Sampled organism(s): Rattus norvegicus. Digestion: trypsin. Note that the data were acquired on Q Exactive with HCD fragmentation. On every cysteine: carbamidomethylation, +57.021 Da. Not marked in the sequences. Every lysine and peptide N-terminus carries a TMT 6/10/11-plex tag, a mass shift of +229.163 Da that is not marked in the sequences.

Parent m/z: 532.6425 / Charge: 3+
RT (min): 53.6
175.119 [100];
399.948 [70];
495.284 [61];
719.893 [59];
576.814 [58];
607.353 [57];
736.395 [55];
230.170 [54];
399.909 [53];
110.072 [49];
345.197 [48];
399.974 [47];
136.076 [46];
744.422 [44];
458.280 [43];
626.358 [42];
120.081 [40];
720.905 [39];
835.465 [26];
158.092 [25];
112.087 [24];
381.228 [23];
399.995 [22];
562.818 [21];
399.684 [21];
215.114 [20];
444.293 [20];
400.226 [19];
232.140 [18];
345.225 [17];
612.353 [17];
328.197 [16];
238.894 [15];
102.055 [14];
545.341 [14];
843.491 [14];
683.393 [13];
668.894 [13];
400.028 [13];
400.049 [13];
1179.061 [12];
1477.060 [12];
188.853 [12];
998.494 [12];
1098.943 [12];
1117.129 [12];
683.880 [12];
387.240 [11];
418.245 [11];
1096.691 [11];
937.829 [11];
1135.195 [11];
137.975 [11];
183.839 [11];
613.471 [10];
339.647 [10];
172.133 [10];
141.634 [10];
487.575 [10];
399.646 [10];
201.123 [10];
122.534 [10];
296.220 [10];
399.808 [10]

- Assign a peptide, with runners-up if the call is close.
  - DLFRVEYVIGR (0.99)

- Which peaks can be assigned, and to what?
  102.055 is Imm-E | 112.087 is Imm-R-NH3 | 120.081 is Imm-F | 136.076 is Imm-Y | 158.092 is y1-NH3 | 175.119 is y1 | 215.114 is y2-NH3 | 230.170 is whole tag | 232.140 is y2 | 328.197 is y3-NH3 | 345.197 is b1 | 345.225 is y3 | 381.228 is b4^2+ | 444.293 is y4 | 458.280 is b2 | 495.284 is b6^2+ | 576.814 is b7^2+ | 607.353 is y5 | 736.395 is y6 | 744.422 is b4-NH3 | 835.465 is y7 | 843.491 is b5-NH3

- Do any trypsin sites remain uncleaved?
  1 in total, after R4.

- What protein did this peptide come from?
  Coagulation factor XIII A chain (F13a1, O08619), residues 98 to 108.